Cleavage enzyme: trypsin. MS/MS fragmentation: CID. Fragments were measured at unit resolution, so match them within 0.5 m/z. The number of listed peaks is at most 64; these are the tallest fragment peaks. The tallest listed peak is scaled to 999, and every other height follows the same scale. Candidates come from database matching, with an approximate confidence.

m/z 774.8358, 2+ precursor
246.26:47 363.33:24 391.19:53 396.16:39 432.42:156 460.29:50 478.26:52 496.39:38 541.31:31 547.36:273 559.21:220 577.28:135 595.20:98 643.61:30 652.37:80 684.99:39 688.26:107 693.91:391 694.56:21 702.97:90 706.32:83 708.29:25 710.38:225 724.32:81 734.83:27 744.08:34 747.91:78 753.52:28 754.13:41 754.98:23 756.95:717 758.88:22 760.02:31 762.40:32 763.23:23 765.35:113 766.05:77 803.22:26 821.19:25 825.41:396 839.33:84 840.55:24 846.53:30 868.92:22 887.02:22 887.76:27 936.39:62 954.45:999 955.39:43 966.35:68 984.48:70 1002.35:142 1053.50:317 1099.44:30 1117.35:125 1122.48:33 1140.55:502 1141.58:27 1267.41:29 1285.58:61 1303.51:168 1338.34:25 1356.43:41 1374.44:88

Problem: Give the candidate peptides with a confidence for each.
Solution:
1. GSTYSVEDYDWAR, 0.99

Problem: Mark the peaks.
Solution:
m/z 432.42: y3
m/z 547.36: y4
m/z 710.38: y5
m/z 825.41: y6
m/z 954.45: y7
m/z 1053.50: y8
m/z 1140.55: y9
m/z 652.37: y10 2+
m/z 702.97: y11 2+
m/z 496.39: b5
m/z 595.20: b6
m/z 724.32: b7
m/z 839.33: b8
m/z 1002.35: b9
m/z 1117.35: b10
m/z 1374.44: b12
m/z 936.39: y7-H2O
m/z 1122.48: y9-H2O
m/z 693.91: y11-H2O 2+
m/z 391.19: b4-H2O
m/z 478.26: b5-H2O
m/z 577.28: b6-H2O
m/z 706.32: b7-H2O
m/z 984.48: b9-H2O
m/z 1099.44: b10-H2O
m/z 1356.43: b12-H2O
m/z 1303.51: y10 or b11
m/z 955.39: y7 isotope
m/z 1141.58: y9 isotope

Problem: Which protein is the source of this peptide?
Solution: Agmatinase, mitochondrial (CGI_10012293, K1Q8V9), residues 208 to 220; the same sequence is also encoded elsewhere (other genes: 3).